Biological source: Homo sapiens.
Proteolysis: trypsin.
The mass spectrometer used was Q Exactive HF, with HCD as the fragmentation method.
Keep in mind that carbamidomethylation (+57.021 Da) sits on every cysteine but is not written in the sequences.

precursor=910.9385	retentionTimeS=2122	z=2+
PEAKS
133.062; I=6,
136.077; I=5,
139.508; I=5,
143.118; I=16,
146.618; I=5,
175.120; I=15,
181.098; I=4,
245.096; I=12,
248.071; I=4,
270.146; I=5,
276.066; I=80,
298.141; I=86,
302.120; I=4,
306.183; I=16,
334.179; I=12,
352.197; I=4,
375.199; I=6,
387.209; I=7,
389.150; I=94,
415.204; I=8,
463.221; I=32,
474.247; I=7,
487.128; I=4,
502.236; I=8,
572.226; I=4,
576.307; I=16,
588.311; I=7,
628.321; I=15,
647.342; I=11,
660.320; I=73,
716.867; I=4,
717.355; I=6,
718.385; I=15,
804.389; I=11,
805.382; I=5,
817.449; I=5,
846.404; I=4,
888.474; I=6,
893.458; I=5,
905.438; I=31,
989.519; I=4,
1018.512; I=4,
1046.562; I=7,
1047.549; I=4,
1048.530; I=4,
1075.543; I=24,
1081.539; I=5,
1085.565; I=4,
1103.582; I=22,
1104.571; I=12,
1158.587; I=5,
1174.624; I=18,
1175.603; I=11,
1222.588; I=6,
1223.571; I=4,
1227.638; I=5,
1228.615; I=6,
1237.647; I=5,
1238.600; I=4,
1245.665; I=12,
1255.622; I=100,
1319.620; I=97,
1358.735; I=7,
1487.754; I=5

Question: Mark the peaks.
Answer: y1 +R (175.12), y3 +AE (375.20), y5 +NV (588.31), y6 +E (717.36), y7 +S (804.39), y8 +T (905.44), y9 +I (1018.51), y10 +G (1075.54), y11 +M(ox) (1222.59), y12++ +P (660.32), y13++ +I (716.87), b2 +DC (276.07), b3 +L (389.15), b4 +I (502.24), y11-CH4SO (1158.59), y12-CH4SO++ (628.32), a2 (248.07), int(PM(ox)) (245.10), int(PM(ox)G) (302.12), int(CLI) (387.21), int(IPM(ox)G) (415.20)

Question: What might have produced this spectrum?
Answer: DCLIPM(ox)GITSENVAER
Confidence: 0.99

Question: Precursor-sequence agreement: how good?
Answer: The computed m/z is 910.9295; the error is therefore +9.9 ppm.

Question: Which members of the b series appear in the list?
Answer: b2, b3 and b4.

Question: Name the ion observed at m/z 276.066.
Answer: m/z 276.066 represents b2, namely the first 2 residues (DC), charge 1+.

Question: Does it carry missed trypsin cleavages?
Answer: Zero missed sites.